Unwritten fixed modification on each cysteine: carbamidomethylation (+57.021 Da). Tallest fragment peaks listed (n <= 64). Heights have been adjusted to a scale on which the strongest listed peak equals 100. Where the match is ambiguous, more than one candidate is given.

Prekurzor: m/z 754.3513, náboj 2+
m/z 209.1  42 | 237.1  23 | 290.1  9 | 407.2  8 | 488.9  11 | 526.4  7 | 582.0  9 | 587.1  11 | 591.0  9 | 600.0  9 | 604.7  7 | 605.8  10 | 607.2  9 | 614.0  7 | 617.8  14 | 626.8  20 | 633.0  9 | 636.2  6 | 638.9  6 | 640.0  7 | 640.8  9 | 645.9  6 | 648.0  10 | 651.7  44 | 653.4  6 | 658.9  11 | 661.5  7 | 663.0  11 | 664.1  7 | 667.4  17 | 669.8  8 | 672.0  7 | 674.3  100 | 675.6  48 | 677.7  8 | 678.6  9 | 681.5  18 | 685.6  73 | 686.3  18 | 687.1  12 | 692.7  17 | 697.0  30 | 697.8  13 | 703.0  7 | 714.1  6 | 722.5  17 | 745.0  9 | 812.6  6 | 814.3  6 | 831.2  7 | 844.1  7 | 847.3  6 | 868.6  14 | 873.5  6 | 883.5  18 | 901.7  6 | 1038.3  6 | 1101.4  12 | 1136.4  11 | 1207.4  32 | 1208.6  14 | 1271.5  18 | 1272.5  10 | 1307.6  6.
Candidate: unassigned

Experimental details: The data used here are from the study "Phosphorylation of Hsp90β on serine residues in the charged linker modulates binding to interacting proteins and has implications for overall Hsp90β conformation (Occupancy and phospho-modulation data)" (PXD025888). The sample was prepared from Homo sapiens. Measurements were performed with Orbitrap Fusion as the instrument. MS2 resolution: low (0.5 m/z tolerance).